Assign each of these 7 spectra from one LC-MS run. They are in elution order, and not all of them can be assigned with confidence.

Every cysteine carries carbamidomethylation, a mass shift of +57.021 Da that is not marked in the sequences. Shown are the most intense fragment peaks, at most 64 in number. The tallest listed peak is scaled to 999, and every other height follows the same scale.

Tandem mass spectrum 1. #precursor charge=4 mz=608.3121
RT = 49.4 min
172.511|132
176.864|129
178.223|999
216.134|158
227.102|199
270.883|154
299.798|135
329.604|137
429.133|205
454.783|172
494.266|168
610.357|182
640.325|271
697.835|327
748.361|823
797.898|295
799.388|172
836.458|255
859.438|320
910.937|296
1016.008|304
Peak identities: 859.438 is y6; 494.266 is y7 2+ +K; 640.325 is y9 2+ +EY; 697.835 is y10 2+ +D; 748.361 is y11 2+ +T; 797.898 is y12 2+ +V; 910.937 is y14 2+ +PE; 1016.008 is y16 2+ +PL; 610.357 is b6; 836.458 is b8 +PE; 216.134 is internal SK; 227.102 is internal PE
What it could be: {"SPSKPLPEVTDEYKNDVK(gg)NR": "moderate", "SPSKPLPEVTDEYK(gg)NDVKNR": "very low"}
Too few site-determining ions to place the modification firmly.
Taxon: Homo sapiens; Measured neutral mass: 2429.219 Da

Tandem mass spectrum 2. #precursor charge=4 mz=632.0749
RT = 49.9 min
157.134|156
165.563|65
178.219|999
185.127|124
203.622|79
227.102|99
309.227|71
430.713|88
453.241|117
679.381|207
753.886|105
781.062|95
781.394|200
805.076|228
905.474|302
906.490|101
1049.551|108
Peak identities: 679.381 is y6; 905.474 is y8 +PE; 453.241 is y8 2+; 781.062 is y19 3+; 185.127 is b2 +LA; 753.886 is b12 2+; 157.134 is a2; 781.394 is y19 3+ 13C
What it could be: {"LALK(gg)YHPDKNPDNPEAADKFK": "very low", "LALKYHPDK(gg)NPDNPEAADKFK": "very low"}
Too few site-determining ions to place the modification firmly.
Measured neutral mass: 2524.270 Da

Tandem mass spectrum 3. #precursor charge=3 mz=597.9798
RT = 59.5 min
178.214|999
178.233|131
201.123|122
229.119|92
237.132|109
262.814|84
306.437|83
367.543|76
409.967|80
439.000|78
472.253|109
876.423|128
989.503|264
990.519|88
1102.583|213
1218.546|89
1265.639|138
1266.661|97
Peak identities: 876.423 is y7; 989.503 is y8 +L; 1102.583 is y9 +I; 1265.639 is y10 +Y; 229.119 is b2 +VE; 201.123 is a2
What it could be: {"VEAQVYILSK(gg)EEGGR": "high"}
Modified residues: a diglycine remnant of ubiquitin on K10; Calculated mass: 1790.9163 Da; Backbone bonds with an ion: 5 of 14; Taxon: Homo sapiens; Measured neutral mass: 1790.918 Da

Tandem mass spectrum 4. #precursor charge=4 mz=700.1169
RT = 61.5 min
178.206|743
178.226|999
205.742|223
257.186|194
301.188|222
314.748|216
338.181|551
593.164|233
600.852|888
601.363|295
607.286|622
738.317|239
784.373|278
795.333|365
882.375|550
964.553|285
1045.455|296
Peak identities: 338.181 is y2 +YR; 607.286 is y5 +GPD; 738.317 is y6 +M; 795.333 is y7 +G; 882.375 is y8 +S; 1045.455 is y9 +Y
What it could be: {"SVHKVEPITK(gg)HIGLVYSGMGPDYR": "low", "SVHK(gg)VEPITKHIGLVYSGMGPDYR": "very low"}
Too few site-determining ions to place the modification firmly.
Taxon: Homo sapiens; Measured neutral mass: 2796.438 Da

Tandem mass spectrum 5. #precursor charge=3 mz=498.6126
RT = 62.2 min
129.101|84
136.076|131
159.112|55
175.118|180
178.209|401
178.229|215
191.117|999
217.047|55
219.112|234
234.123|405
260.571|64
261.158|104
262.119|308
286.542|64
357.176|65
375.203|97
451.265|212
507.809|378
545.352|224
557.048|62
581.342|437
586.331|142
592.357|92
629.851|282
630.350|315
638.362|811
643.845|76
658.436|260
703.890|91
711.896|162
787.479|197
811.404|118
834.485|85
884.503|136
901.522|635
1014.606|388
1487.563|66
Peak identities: 175.118 is y1 +R; 545.352 is y3 +KK(gg); 658.436 is y4 +I; 787.479 is y5 +E; 901.522 is y6 +N; 451.265 is y6 2+; 1014.606 is y7 +L; 507.809 is y7 2+; 581.342 is y8 2+ +F; 638.362 is y9 2+ +N; 711.896 is y10 2+ +F; 219.112 is b2 +AF; 884.503 is y6-NH3; 629.851 is y9-NH3 2+; 191.117 is a2; 234.123 is internal FN-CO; 261.158 is internal FL; 262.119 is internal FN; 357.176 is internal LNE; 375.203 is internal NFL; 630.350 is y9-NH3 2+ 13C
What it could be: {"AFNFLNEIKK(gg)R": "low", "AFNFLNEIK(gg)KR": "low"}
Too few site-determining ions to place the modification firmly.
Taxon: Homo sapiens; Measured neutral mass: 1492.816 Da

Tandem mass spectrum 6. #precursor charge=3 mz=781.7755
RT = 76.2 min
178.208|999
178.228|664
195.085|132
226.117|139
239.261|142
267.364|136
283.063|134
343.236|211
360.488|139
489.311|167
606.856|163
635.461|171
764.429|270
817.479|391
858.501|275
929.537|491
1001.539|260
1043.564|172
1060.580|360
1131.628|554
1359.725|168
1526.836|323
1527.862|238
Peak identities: 858.501 is y7; 929.537 is y8 +A; 1060.580 is y9 +M; 1131.628 is y10 +A; 1526.836 is y14; 343.236 is b3 +KLT; 817.479 is b7; 606.856 is b11 2+; 1043.564 is y9-NH3; 226.117 is internal PQ
What it could be: {"KLTPITYPQGLAMAK(gg)EIGAVK": "high"}
Modified residues: a diglycine remnant of ubiquitin on K15; Calculated mass: 2342.3032 Da; Backbone bonds with an ion: 6 of 20; Taxon: Homo sapiens; Measured neutral mass: 2342.305 Da

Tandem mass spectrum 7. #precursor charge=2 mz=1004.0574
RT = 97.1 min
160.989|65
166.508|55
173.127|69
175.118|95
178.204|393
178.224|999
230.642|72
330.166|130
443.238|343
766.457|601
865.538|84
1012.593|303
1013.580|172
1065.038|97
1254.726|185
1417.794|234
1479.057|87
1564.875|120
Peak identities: 175.118 is y1 +R; 443.238 is y4 +PGN; 766.457 is y7 +PLL; 1012.593 is y9 +FV; 1254.726 is y10 +K(gg); 1417.794 is y11 +Y; 330.166 is b3 +SIE; 1564.875 is b12; 173.127 is a2
What it could be: {"SIELFYK(gg)FVPLLPGNR": "very high"}
Modified residues: a diglycine remnant of ubiquitin on K7; Calculated mass: 2006.0989 Da; Backbone bonds with an ion: 7 of 15; Taxon: Homo sapiens; Measured neutral mass: 2006.100 Da

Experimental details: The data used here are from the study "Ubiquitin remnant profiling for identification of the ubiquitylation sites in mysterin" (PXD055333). Derived from Homo sapiens. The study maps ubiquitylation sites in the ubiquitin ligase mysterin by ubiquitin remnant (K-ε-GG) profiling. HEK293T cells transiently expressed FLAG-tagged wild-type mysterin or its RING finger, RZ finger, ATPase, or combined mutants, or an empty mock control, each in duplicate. Recorded for this sample: strain: HEK293T; material: cells; genotype: mysterin RZ finger mutant (H4509A) overexpression; extract: K-ε-GG ubiquitin remnant peptide enrichment. The protease used was trypsin. How were the spectra acquired? On Orbitrap Fusion Lumos, using HCD.